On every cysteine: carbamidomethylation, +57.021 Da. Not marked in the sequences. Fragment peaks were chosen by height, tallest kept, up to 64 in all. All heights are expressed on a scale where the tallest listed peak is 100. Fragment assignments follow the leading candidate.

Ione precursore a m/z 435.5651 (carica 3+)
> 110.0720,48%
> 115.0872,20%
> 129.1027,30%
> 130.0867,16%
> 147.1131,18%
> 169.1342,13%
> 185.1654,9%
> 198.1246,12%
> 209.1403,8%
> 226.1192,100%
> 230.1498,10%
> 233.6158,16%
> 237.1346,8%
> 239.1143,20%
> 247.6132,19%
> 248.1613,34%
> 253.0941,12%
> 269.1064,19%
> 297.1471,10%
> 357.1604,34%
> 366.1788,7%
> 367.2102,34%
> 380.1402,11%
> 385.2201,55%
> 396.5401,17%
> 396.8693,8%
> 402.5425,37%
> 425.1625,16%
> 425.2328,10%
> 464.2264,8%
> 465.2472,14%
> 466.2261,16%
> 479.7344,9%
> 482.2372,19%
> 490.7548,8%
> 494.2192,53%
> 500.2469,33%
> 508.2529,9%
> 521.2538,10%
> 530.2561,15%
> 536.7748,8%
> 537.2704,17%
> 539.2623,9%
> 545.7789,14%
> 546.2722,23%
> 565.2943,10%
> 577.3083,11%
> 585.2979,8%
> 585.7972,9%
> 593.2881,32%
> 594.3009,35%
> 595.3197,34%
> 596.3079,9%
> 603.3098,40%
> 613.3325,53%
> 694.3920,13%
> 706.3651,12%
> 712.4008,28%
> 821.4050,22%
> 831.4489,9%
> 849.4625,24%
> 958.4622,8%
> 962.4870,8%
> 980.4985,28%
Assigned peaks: imm. H at 110.0720, y1-H2O at 129.1027, y1-NH3 at 130.0867, y1 at 147.1131, a2 at 169.1342, int(PQ-CO) at 198.1246, int(HV-CO) at 209.1403, int(PQ) at 226.1192, y2-H2O at 230.1498, int(HV) at 237.1346, int(HT) at 239.1143, y2 at 248.1613, int(DH) at 253.0941, int(MH) at 269.1064, b5++ at 297.1471, int(PQM) at 357.1604, int(IDH) at 366.1788, y3-H2O at 367.2102, y3 at 385.2201, y10+++ at 402.5425, y7++ at 425.2328, int(HVID) at 465.2472, y4-H2O at 482.2372, y8++ at 490.7548, int(PQMH) at 494.2192, y4 at 500.2469, y9-H2O++ at 545.7789, y9-NH3++ at 546.2722, a5 at 565.2943, b5 at 593.2881, y10-H2O++ at 594.3009, y5-H2O at 595.3197, y5-NH3 at 596.3079, y10++ at 603.3098, y5 at 613.3325, y6-H2O at 694.3920, y6 at 712.4008, y7-H2O at 831.4489, y7 at 849.4625, y8-H2O at 962.4870, y8 at 980.4985
Sequence: VPQMHVIDHTK (prob. 0.99)
Elemental formula: C57H93N17O16S; Calculated monoisotopic mass: 1303.6707 Da; Mass error: +2.1 ppm; Share of listed intensity explained: 78%; Cleavages seen: 9 of 10; Measured neutral mass: 1303.673 Da

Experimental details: Sample organism: Homo sapiens. Acquired with HCD fragmentation.